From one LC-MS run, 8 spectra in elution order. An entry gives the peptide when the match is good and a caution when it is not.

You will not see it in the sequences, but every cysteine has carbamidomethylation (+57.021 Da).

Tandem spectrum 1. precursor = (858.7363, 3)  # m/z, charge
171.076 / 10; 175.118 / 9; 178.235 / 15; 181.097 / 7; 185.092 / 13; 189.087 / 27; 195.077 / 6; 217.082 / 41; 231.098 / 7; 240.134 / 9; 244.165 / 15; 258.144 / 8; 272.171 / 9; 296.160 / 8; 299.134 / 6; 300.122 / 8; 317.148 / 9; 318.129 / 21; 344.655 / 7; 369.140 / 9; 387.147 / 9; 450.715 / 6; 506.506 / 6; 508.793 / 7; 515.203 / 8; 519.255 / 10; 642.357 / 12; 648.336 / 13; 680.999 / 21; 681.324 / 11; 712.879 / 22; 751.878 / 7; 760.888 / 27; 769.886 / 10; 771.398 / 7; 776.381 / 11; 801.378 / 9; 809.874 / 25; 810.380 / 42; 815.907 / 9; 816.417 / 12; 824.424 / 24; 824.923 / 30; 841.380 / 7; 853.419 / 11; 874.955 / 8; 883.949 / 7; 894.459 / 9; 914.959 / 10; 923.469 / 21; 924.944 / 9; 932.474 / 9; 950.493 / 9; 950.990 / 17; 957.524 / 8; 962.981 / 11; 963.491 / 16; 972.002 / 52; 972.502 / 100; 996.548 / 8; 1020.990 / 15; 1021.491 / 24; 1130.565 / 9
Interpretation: SETSQPPTPGS[Phospho]PSHSPLHSGPRPR selected as M+1
ID confidence: 0.80
Alternatives: none of these, probability 0.20
Measured neutral mass: 2573.187 Da (M+1 peak)
Fragment assignments:
171.076 / 10 unassigned; 175.118 / 9 y1+; 178.235 / 15 unassigned; 181.097 / 7 unassigned; 185.092 / 13 unassigned; 189.087 / 27 a2+; 195.077 / 6 unassigned; 217.082 / 41 b2+; 231.098 / 7 unassigned; 240.134 / 9 unassigned; 244.165 / 15 unassigned; 258.144 / 8 unassigned; 272.171 / 9 y2+; 296.160 / 8 internal PPT; 299.134 / 6 unassigned; 300.122 / 8 b3-H2O+; 317.148 / 9 unassigned; 318.129 / 21 b3+; 344.655 / 7 unassigned; 369.140 / 9 unassigned; 387.147 / 9 b4-H2O+; 450.715 / 6 unassigned; 506.506 / 6 unassigned; 508.793 / 7 y9++; 515.203 / 8 b5-H2O+; 519.255 / 10 unassigned; 642.357 / 12 unassigned; 648.336 / 13 unassigned; 680.999 / 21 unassigned; 681.324 / 11 unassigned; 712.879 / 22 y13++; 751.878 / 7 unassigned; 760.888 / 27 unassigned; 769.886 / 10 unassigned; 771.398 / 7 unassigned; 776.381 / 11 unassigned; 801.378 / 9 unassigned; 809.874 / 25 unassigned; 810.380 / 42 unassigned; 815.907 / 9 unassigned; 816.417 / 12 unassigned; 824.424 / 24 y16-H3PO4++; 824.923 / 30 y16-H3PO4++ iso1; 841.380 / 7 unassigned; 853.419 / 11 unassigned; 874.955 / 8 y17-H3PO4++; 883.949 / 7 unassigned; 894.459 / 9 unassigned; 914.959 / 10 unassigned; 923.469 / 21 y18-H3PO4++; 924.944 / 9 unassigned; 932.474 / 9 unassigned; 950.493 / 9 unassigned; 950.990 / 17 unassigned; 957.524 / 8 unassigned; 962.981 / 11 unassigned; 963.491 / 16 unassigned; 972.002 / 52 y19-H3PO4++; 972.502 / 100 y19-H3PO4++ iso1; 996.548 / 8 unassigned; 1020.990 / 15 y19++; 1021.491 / 24 y19++ iso1; 1130.565 / 9 unassigned

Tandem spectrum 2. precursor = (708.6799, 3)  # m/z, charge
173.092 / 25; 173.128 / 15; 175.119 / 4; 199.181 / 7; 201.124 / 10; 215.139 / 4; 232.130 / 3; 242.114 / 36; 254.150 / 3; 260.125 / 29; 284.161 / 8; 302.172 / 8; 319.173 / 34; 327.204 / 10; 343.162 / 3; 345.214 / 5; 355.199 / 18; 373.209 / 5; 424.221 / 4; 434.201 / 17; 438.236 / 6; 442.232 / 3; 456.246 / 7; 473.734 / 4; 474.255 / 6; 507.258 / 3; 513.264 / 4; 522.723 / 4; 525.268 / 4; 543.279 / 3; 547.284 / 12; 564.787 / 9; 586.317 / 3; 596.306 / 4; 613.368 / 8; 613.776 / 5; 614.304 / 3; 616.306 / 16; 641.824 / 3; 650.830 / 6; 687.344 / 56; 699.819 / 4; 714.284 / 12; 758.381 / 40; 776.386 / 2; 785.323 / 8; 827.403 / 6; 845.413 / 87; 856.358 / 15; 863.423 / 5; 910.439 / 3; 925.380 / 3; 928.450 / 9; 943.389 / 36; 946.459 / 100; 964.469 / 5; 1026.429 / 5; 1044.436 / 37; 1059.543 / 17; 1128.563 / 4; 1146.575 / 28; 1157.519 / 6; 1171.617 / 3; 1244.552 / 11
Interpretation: no confident match
Measured neutral mass: 2123.018 Da

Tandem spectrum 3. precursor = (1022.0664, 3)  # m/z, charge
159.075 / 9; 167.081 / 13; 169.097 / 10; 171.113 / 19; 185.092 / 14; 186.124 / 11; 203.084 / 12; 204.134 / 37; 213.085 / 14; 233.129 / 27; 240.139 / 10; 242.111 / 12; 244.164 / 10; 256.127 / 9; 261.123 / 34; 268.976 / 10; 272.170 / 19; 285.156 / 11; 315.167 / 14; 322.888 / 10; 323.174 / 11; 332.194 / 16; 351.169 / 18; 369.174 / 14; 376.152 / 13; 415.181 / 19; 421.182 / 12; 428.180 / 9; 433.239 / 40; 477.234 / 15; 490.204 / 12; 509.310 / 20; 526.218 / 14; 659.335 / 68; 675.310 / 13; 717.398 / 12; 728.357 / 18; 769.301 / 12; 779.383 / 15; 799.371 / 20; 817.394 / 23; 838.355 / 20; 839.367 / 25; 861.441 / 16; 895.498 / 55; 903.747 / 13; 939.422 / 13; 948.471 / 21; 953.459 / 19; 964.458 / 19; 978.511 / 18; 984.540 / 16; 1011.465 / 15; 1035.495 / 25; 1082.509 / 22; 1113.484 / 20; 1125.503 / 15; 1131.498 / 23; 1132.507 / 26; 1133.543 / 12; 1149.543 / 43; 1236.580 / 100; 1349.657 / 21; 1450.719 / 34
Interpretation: LGEDPYYTENGGGQGYS[Phospho]SGPGAS[Phospho]PETQGK selected as M+1
ID confidence: 0.45
Alternatives: LGEDPYYTENGGGQGYSS[Phospho]GPGAS[Phospho]PETQGK selected as M+1, probability 0.35; LGEDPYYTENGGGQGY[Phospho]SSGPGAS[Phospho]PETQGK selected as M+1, probability 0.10
Localization is not certain.
Organism: Mus musculus
Measured neutral mass: 3063.177 Da (M+1 peak)
Fragment assignments (first sequence):
159.075 / 9 unassigned; 167.081 / 13 unassigned; 169.097 / 10 unassigned; 171.113 / 19 b2+; 185.092 / 14 unassigned; 186.124 / 11 y2-H2O+; 203.084 / 12 unassigned; 204.134 / 37 y2+; 213.085 / 14 unassigned; 233.129 / 27 unassigned; 240.139 / 10 unassigned; 242.111 / 12 internal SGP; 244.164 / 10 unassigned; 256.127 / 9 unassigned; 261.123 / 34 unassigned; 268.976 / 10 unassigned; 272.170 / 19 unassigned; 285.156 / 11 unassigned; 315.167 / 14 y3-NH3+; 322.888 / 10 unassigned; 323.174 / 11 unassigned; 332.194 / 16 y3+; 351.169 / 18 unassigned; 369.174 / 14 unassigned; 376.152 / 13 internal DPY; 415.181 / 19 b4+; 421.182 / 12 unassigned; 428.180 / 9 internal YYT; 433.239 / 40 y4+; 477.234 / 15 y10-H3PO4++; 490.204 / 12 unassigned; 509.310 / 20 unassigned; 526.218 / 14 y10++; 659.335 / 68 y6+; 675.310 / 13 b6+; 717.398 / 12 unassigned; 728.357 / 18 y7-H3PO4+; 769.301 / 12 unassigned; 779.383 / 15 unassigned; 799.371 / 20 unassigned; 817.394 / 23 unassigned; 838.355 / 20 b7+; 839.367 / 25 unassigned; 861.441 / 16 unassigned; 895.498 / 55 unassigned; 903.747 / 13 unassigned; 939.422 / 13 b8+; 948.471 / 21 unassigned; 953.459 / 19 y10-H3PO4+; 964.458 / 19 unassigned; 978.511 / 18 unassigned; 984.540 / 16 unassigned; 1011.465 / 15 unassigned; 1035.495 / 25 unassigned; 1082.509 / 22 unassigned; 1113.484 / 20 unassigned; 1125.503 / 15 unassigned; 1131.498 / 23 unassigned; 1132.507 / 26 unassigned; 1133.543 / 12 unassigned; 1149.543 / 43 unassigned; 1236.580 / 100 unassigned; 1349.657 / 21 unassigned; 1450.719 / 34 unassigned

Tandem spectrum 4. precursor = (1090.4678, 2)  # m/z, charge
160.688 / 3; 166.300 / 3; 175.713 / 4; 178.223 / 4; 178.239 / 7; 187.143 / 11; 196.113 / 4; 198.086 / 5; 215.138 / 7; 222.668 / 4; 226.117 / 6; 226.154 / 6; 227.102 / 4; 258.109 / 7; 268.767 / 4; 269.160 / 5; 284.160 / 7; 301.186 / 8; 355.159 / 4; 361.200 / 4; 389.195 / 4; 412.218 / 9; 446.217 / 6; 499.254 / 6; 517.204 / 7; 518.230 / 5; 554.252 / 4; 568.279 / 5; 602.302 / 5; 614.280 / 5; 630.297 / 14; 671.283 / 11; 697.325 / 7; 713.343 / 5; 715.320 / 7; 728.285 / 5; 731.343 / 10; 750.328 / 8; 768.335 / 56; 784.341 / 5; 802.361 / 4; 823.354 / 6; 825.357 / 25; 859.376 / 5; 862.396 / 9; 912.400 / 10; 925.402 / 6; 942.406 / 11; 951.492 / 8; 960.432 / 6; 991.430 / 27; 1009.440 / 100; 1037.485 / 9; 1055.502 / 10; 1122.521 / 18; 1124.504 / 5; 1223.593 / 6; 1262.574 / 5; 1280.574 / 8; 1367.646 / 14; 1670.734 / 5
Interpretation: TLS[Phospho]QSSESGTLPSGPPGHTME
ID confidence: 0.85
Alternatives: none of these, probability 0.15
Elemental formula: C86H139N24O38PS
Bonds covered: 12 of 20
Organism: Mus musculus
Measured neutral mass: 2178.921 Da
Fragment assignments:
160.688 / 3 unassigned; 166.300 / 3 unassigned; 175.713 / 4 unassigned; 178.223 / 4 unassigned; 178.239 / 7 unassigned; 187.143 / 11 a2+; 196.113 / 4 unassigned; 198.086 / 5 unassigned; 215.138 / 7 b2+; 222.668 / 4 unassigned; 226.117 / 6 unassigned; 226.154 / 6 unassigned; 227.102 / 4 unassigned; 258.109 / 7 unassigned; 268.767 / 4 unassigned; 269.160 / 5 unassigned; 284.160 / 7 b3-H3PO4+; 301.186 / 8 unassigned; 355.159 / 4 unassigned; 361.200 / 4 unassigned; 389.195 / 4 internal PPGH; 412.218 / 9 b4-H3PO4+; 446.217 / 6 unassigned; 499.254 / 6 b5-H3PO4+; 517.204 / 7 y4+; 518.230 / 5 unassigned; 554.252 / 4 unassigned; 568.279 / 5 unassigned; 602.302 / 5 unassigned; 614.280 / 5 unassigned; 630.297 / 14 unassigned; 671.283 / 11 y6+; 697.325 / 7 unassigned; 713.343 / 5 unassigned; 715.320 / 7 b7-H3PO4+; 728.285 / 5 unassigned; 731.343 / 10 unassigned; 750.328 / 8 y7-H2O+; 768.335 / 56 y7+; 784.341 / 5 unassigned; 802.361 / 4 b8-H3PO4+; 823.354 / 6 unassigned; 825.357 / 25 y8+; 859.376 / 5 b9-H3PO4+; 862.396 / 9 unassigned; 912.400 / 10 y9+; 925.402 / 6 unassigned; 942.406 / 11 b19-H2O++; 951.492 / 8 unassigned; 960.432 / 6 b10-H3PO4+; 991.430 / 27 y10-H2O+; 1009.440 / 100 y10+; 1037.485 / 9 unassigned; 1055.502 / 10 unassigned; 1122.521 / 18 y11+; 1124.504 / 5 unassigned; 1223.593 / 6 y12+; 1262.574 / 5 y13-H2O+; 1280.574 / 8 y13+; 1367.646 / 14 y14+; 1670.734 / 5 y17+

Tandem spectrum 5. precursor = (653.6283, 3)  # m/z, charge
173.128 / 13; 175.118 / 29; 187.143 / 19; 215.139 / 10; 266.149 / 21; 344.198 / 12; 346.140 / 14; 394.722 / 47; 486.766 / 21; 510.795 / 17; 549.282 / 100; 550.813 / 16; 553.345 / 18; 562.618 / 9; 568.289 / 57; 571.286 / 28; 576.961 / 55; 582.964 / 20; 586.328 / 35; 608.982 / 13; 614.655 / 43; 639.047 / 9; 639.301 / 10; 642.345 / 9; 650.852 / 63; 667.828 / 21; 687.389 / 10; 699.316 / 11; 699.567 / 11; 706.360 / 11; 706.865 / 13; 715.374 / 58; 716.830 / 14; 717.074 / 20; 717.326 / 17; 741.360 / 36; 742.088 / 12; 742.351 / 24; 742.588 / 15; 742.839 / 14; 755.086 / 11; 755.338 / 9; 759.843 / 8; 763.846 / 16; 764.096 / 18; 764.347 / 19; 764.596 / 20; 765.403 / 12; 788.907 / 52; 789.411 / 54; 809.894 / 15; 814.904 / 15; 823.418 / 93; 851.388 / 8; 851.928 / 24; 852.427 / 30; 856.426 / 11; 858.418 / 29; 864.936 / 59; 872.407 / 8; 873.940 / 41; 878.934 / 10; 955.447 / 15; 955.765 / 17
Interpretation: Y[Phospho]PHFTCAVDTENIRR
ID confidence: 0.85
Alternatives: none of these, probability 0.15
Elemental formula: C81H124N25O28PS
Bonds covered: 7 of 14
Measured neutral mass: 1957.863 Da
Fragment assignments:
173.128 / 13 unassigned; 175.118 / 29 y1+; 187.143 / 19 unassigned; 215.139 / 10 unassigned; 266.149 / 21 unassigned; 344.198 / 12 y5++; 346.140 / 14 unassigned; 394.722 / 47 y6++; 486.766 / 21 unassigned; 510.795 / 17 unassigned; 549.282 / 100 unassigned; 550.813 / 16 unassigned; 553.345 / 18 unassigned; 562.618 / 9 unassigned; 568.289 / 57 unassigned; 571.286 / 28 unassigned; 576.961 / 55 unassigned; 582.964 / 20 unassigned; 586.328 / 35 unassigned; 608.982 / 13 unassigned; 614.655 / 43 unassigned; 639.047 / 9 unassigned; 639.301 / 10 unassigned; 642.345 / 9 unassigned; 650.852 / 63 unassigned; 667.828 / 21 y11++; 687.389 / 10 y5+; 699.316 / 11 unassigned; 699.567 / 11 unassigned; 706.360 / 11 unassigned; 706.865 / 13 unassigned; 715.374 / 58 unassigned; 716.830 / 14 unassigned; 717.074 / 20 unassigned; 717.326 / 17 unassigned; 741.360 / 36 y12++; 742.088 / 12 unassigned; 742.351 / 24 unassigned; 742.588 / 15 unassigned; 742.839 / 14 unassigned; 755.086 / 11 unassigned; 755.338 / 9 unassigned; 759.843 / 8 unassigned; 763.846 / 16 unassigned; 764.096 / 18 unassigned; 764.347 / 19 unassigned; 764.596 / 20 unassigned; 765.403 / 12 unassigned; 788.907 / 52 unassigned; 789.411 / 54 unassigned; 809.894 / 15 y13++; 814.904 / 15 unassigned; 823.418 / 93 unassigned; 851.388 / 8 unassigned; 851.928 / 24 unassigned; 852.427 / 30 unassigned; 856.426 / 11 unassigned; 858.418 / 29 y14++; 864.936 / 59 unassigned; 872.407 / 8 unassigned; 873.940 / 41 unassigned; 878.934 / 10 unassigned; 955.447 / 15 unassigned; 955.765 / 17 unassigned

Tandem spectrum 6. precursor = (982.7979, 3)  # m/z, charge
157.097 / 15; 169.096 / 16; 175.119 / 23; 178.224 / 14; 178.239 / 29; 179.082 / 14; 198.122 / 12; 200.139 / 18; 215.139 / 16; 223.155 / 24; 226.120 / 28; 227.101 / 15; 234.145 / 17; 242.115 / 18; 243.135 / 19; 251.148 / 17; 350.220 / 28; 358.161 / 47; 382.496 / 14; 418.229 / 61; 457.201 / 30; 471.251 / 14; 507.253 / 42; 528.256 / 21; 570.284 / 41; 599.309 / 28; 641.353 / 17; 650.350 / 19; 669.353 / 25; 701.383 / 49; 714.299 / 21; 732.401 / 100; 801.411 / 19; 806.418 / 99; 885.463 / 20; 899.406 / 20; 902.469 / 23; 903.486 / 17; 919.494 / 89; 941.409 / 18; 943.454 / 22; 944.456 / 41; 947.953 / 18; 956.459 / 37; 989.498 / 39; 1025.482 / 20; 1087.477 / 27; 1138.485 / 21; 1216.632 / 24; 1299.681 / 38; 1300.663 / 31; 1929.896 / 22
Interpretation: PGSSQLVHIPEETQENISTS[Phospho]PKSSSAR
ID confidence: 0.90
Elemental formula: C119H197N36O49P
Bonds covered: 11 of 26
Organism: Mus musculus
Measured neutral mass: 2945.372 Da
Fragment assignments:
157.097 / 15 unassigned; 169.096 / 16 unassigned; 175.119 / 23 y1+; 178.224 / 14 unassigned; 178.239 / 29 unassigned; 179.082 / 14 unassigned; 198.122 / 12 unassigned; 200.139 / 18 unassigned; 215.139 / 16 unassigned; 223.155 / 24 internal HI-CO; 226.120 / 28 unassigned; 227.101 / 15 internal PE; 234.145 / 17 unassigned; 242.115 / 18 b3+; 243.135 / 19 unassigned; 251.148 / 17 internal HI; 350.220 / 28 internal LVH; 358.161 / 47 unassigned; 382.496 / 14 unassigned; 418.229 / 61 unassigned; 457.201 / 30 b5+; 471.251 / 14 unassigned; 507.253 / 42 y5+; 528.256 / 21 unassigned; 570.284 / 41 b6+; 599.309 / 28 unassigned; 641.353 / 17 unassigned; 650.350 / 19 unassigned; 669.353 / 25 b7+; 701.383 / 49 unassigned; 714.299 / 21 unassigned; 732.401 / 100 y7+; 801.411 / 19 y8-H3PO4+; 806.418 / 99 b8+; 885.463 / 20 unassigned; 899.406 / 20 y8+; 902.469 / 23 b9-NH3+; 903.486 / 17 unassigned; 919.494 / 89 b9+; 941.409 / 18 unassigned; 943.454 / 22 unassigned; 944.456 / 41 unassigned; 947.953 / 18 unassigned; 956.459 / 37 unassigned; 989.498 / 39 y10-H3PO4+; 1025.482 / 20 unassigned; 1087.477 / 27 y10+; 1138.485 / 21 unassigned; 1216.632 / 24 y12-H3PO4+; 1299.681 / 38 unassigned; 1300.663 / 31 unassigned; 1929.896 / 22 b18-NH3+

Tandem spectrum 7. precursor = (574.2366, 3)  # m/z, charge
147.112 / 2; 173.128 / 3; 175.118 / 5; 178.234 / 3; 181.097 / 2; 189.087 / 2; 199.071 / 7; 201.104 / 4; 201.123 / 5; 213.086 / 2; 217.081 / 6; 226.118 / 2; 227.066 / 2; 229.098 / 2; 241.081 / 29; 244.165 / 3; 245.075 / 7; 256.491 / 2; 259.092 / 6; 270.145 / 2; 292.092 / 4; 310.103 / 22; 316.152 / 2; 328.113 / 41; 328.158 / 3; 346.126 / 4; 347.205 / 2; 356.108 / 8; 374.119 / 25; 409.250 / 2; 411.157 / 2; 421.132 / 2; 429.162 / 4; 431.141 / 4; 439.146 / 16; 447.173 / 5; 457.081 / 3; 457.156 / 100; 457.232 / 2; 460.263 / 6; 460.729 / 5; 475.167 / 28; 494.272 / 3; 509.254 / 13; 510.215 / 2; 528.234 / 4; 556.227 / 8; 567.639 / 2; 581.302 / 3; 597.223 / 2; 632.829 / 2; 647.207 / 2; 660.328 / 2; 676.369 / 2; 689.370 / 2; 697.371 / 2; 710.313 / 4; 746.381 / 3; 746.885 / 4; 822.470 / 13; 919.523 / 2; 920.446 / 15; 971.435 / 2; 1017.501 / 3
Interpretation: EEESFNIQNSMS[Phospho]PK selected as M+1
ID confidence: 0.25
Alternatives: none of these, probability 0.75
Measured neutral mass: 1719.688 Da (M+1 peak)
Fragment assignments:
147.112 / 2 y1+; 173.128 / 3 unassigned; 175.118 / 5 unassigned; 178.234 / 3 unassigned; 181.097 / 2 unassigned; 189.087 / 2 unassigned; 199.071 / 7 unassigned; 201.104 / 4 unassigned; 201.123 / 5 unassigned; 213.086 / 2 unassigned; 217.081 / 6 unassigned; 226.118 / 2 unassigned; 227.066 / 2 unassigned; 229.098 / 2 unassigned; 241.081 / 29 b2-H2O+; 244.165 / 3 y2+; 245.075 / 7 unassigned; 256.491 / 2 unassigned; 259.092 / 6 b2+; 270.145 / 2 unassigned; 292.092 / 4 unassigned; 310.103 / 22 unassigned; 316.152 / 2 unassigned; 328.113 / 41 internal EES-H2O; 328.158 / 3 unassigned; 346.126 / 4 internal EES; 347.205 / 2 unassigned; 356.108 / 8 unassigned; 374.119 / 25 unassigned; 409.250 / 2 unassigned; 411.157 / 2 unassigned; 421.132 / 2 unassigned; 429.162 / 4 unassigned; 431.141 / 4 unassigned; 439.146 / 16 unassigned; 447.173 / 5 a4+; 457.081 / 3 unassigned; 457.156 / 100 b4-H2O+; 457.232 / 2 unassigned; 460.263 / 6 unassigned; 460.729 / 5 unassigned; 475.167 / 28 b4+; 494.272 / 3 unassigned; 509.254 / 13 unassigned; 510.215 / 2 unassigned; 528.234 / 4 unassigned; 556.227 / 8 unassigned; 567.639 / 2 unassigned; 581.302 / 3 unassigned; 597.223 / 2 unassigned; 632.829 / 2 unassigned; 647.207 / 2 unassigned; 660.328 / 2 unassigned; 676.369 / 2 unassigned; 689.370 / 2 unassigned; 697.371 / 2 unassigned; 710.313 / 4 unassigned; 746.381 / 3 unassigned; 746.885 / 4 unassigned; 822.470 / 13 unassigned; 919.523 / 2 unassigned; 920.446 / 15 unassigned; 971.435 / 2 unassigned; 1017.501 / 3 unassigned

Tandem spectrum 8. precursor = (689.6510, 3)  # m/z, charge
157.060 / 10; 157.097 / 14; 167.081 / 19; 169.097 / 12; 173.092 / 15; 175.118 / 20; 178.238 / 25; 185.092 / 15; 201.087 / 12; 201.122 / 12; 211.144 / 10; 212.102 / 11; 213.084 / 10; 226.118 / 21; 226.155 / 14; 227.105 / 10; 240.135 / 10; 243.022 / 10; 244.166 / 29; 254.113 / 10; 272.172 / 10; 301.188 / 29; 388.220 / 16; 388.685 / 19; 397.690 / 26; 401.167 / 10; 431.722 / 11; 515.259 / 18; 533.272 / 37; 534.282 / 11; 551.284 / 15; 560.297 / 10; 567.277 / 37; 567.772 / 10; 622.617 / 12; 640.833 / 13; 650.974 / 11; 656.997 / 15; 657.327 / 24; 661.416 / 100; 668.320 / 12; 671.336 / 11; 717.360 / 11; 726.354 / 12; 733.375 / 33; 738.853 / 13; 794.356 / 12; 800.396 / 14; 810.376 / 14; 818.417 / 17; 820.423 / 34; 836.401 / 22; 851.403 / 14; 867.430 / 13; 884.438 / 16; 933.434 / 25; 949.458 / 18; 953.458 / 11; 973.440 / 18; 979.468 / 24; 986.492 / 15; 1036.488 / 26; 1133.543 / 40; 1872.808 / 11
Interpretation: SSPPLS[Phospho]PSTPSESPTFSPGK
ID confidence: 0.45
Alternatives: SS[Phospho]PPLSPSTPSESPTFSPGK, probability 0.25; S[Phospho]SPPLSPSTPSESPTFSPGK, probability 0.20; none of these, probability 0.10
Localization is not certain.
Organism: Mus musculus
Measured neutral mass: 2065.931 Da
Fragment assignments (first sequence):
157.060 / 10 b2-H2O+; 157.097 / 14 unassigned; 167.081 / 19 unassigned; 169.097 / 12 unassigned; 173.092 / 15 unassigned; 175.118 / 20 unassigned; 178.238 / 25 unassigned; 185.092 / 15 unassigned; 201.087 / 12 unassigned; 201.122 / 12 unassigned; 211.144 / 10 unassigned; 212.102 / 11 unassigned; 213.084 / 10 unassigned; 226.118 / 21 unassigned; 226.155 / 14 unassigned; 227.105 / 10 unassigned; 240.135 / 10 unassigned; 243.022 / 10 unassigned; 244.166 / 29 unassigned; 254.113 / 10 b3-H2O+; 272.172 / 10 unassigned; 301.188 / 29 y3+; 388.220 / 16 y4+; 388.685 / 19 unassigned; 397.690 / 26 unassigned; 401.167 / 10 internal PSES; 431.722 / 11 unassigned; 515.259 / 18 unassigned; 533.272 / 37 unassigned; 534.282 / 11 unassigned; 551.284 / 15 b6-H3PO4+; 560.297 / 10 unassigned; 567.277 / 37 y11++; 567.772 / 10 unassigned; 622.617 / 12 unassigned; 640.833 / 13 unassigned; 650.974 / 11 unassigned; 656.997 / 15 prec-H3PO4+++; 657.327 / 24 prec-H3PO4+++ iso1; 661.416 / 100 unassigned; 668.320 / 12 unassigned; 671.336 / 11 unassigned; 717.360 / 11 unassigned; 726.354 / 12 unassigned; 733.375 / 33 y7+; 738.853 / 13 unassigned; 794.356 / 12 unassigned; 800.396 / 14 unassigned; 810.376 / 14 unassigned; 818.417 / 17 unassigned; 820.423 / 34 y8+; 836.401 / 22 b9-H3PO4+; 851.403 / 14 unassigned; 867.430 / 13 unassigned; 884.438 / 16 unassigned; 933.434 / 25 unassigned; 949.458 / 18 y9+; 953.458 / 11 unassigned; 973.440 / 18 unassigned; 979.468 / 24 unassigned; 986.492 / 15 unassigned; 1036.488 / 26 y10+; 1133.543 / 40 y11+; 1872.808 / 11 unassigned

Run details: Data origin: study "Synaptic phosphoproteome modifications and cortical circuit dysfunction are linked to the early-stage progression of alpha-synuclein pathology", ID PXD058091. The sample material stems from Mus musculus. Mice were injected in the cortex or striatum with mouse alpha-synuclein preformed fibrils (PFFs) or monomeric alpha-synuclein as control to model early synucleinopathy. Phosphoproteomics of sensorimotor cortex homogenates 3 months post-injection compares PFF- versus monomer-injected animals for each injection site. Cleaved with trypsin. Recorded with HCD fragmentation (instrument: Orbitrap Fusion Lumos).